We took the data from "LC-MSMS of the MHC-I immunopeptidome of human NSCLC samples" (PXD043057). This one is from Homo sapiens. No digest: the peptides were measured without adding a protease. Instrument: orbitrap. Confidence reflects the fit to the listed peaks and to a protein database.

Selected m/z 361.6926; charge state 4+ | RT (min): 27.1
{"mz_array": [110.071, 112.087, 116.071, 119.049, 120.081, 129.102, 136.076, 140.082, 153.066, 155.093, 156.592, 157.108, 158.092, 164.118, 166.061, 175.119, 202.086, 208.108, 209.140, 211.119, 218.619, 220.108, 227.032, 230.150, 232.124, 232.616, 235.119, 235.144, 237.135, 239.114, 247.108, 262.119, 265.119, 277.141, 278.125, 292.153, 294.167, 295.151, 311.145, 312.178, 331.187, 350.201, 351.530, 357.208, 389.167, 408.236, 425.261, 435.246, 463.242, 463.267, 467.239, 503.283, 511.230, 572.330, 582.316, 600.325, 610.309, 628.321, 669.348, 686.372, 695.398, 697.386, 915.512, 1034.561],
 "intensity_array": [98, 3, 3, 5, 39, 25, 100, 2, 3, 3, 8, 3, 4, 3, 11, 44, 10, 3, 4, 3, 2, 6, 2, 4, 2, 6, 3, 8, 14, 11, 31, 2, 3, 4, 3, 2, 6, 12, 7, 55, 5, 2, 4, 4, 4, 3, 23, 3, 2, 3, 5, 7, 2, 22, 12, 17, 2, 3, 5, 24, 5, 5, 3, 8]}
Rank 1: EYVHTKNFLHR
Confidence: 50%
Not ruled out: EYVHTKNFIHR - 50%
The I/L forms fit the peaks equally well.
Observed mass: 1442.741 Da
Peak labels (top candidate):
  110.071 H immonium
  112.087 R-NH3 immonium
  120.081 F immonium
  136.076 Y immonium
  156.592 y2²⁺
  157.108 y1-H2O
  158.092 y1-NH3
  175.119 y1
  209.140 int VH-CO
  211.119 int HT-CO
  230.150 int TK
  237.135 int VH
  239.114 int HT
  262.119 int NF
  294.167 y2-H2O
  295.151 y2-NH3
  312.178 y2
  351.530 y8³⁺
  408.236 y3-NH3
  425.261 y3
  511.230 b4-H2O
  572.330 y4
  669.348 y5-NH3
  686.372 y5
  915.512 y7
  1034.561 y8-H2O